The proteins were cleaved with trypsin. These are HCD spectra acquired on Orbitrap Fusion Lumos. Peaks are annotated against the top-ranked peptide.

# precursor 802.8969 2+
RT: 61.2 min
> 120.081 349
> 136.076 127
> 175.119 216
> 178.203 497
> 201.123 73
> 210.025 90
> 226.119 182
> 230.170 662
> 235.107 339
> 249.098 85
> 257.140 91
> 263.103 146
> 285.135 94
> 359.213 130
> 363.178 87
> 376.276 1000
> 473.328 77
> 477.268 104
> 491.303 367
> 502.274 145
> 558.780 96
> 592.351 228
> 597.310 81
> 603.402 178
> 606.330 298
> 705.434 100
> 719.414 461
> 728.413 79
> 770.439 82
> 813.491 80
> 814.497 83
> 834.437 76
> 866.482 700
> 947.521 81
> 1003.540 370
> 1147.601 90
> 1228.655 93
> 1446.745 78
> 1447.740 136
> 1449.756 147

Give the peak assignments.
376.276: y1 +K[+229.1629] | 491.303: y2 +D | 606.330: y3 +D | 719.414: y4 +L | 866.482: y5 +F | 1003.540: y6 +H | 502.274: y6++ | 1228.655: y8 +PQ | 263.103: b2 +DF | 235.107: a2 | 226.119: int(PQ) | 257.140: int(HF-CO) | 285.135: int(HF) | 363.178: int(PQH) | 120.081: imm F | 230.170: cleaved tag

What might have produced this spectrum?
{"DFNPQHFLDDK[+229.1629]": "very strong"}

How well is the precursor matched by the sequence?
Against the calculated m/z of 802.8990, the error is -2.6 ppm.

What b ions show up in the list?
b2.